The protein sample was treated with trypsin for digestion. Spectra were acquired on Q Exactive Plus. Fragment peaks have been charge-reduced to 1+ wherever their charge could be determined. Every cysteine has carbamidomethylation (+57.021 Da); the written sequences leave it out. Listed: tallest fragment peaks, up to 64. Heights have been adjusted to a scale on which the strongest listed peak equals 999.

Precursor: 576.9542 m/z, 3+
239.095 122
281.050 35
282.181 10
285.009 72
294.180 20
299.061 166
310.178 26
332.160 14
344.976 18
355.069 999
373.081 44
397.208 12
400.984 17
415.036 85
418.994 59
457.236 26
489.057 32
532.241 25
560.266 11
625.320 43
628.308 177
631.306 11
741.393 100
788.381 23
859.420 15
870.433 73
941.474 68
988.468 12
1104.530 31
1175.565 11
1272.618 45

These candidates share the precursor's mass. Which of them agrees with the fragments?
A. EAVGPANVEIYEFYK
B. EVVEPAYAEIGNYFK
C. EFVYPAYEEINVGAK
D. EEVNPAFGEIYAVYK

B (EVVEPAYAEIGNYFK). The counts of b and y ions that match are 3 for A, 13 for B, 0 for C and 1 for D.

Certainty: very high, 99%
Interpreted peaks:
294.180 y2
310.178 b3-H2O
332.160 int PAY
397.208 int VEPA
457.236 b4
532.241 int PAYAE
625.320 b6
628.308 y5
741.393 y6
788.381 b7
859.420 b8
870.433 y7
941.474 y8
988.468 b9
1104.530 y9
1175.565 y10
1272.618 b12